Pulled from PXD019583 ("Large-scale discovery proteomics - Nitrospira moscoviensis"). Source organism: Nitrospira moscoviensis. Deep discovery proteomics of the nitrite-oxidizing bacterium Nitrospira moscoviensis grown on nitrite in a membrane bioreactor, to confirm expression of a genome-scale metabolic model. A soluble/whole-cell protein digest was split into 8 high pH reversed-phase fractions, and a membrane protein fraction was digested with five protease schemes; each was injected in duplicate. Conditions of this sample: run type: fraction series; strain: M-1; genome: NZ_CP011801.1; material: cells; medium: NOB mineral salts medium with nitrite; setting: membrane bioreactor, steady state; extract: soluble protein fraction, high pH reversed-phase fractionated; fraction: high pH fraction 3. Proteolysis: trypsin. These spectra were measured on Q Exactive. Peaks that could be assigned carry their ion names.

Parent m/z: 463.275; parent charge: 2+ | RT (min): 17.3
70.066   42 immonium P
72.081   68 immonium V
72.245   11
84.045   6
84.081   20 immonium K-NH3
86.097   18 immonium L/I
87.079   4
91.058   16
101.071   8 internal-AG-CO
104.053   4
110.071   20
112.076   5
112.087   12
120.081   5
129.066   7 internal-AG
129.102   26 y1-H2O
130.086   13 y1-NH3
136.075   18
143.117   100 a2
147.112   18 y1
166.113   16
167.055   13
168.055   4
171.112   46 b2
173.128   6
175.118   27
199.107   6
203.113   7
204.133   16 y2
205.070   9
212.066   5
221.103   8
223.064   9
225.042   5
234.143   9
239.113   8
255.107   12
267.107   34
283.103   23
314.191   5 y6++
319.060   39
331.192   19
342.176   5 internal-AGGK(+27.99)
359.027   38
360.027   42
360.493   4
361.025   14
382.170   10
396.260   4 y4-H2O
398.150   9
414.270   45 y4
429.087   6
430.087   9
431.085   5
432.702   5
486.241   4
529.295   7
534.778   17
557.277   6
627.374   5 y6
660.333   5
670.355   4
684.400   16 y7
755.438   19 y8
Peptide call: AVAGGK(+27.99)PLGK - probable
Intensity explained: 47%
Bond coverage: 6 of 9
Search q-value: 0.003
Taxon: Nitrospira moscoviensis
Neutral mass: 924.535 Da
Residues the ladder does not order: A1-V2, G5-K6, P7-L8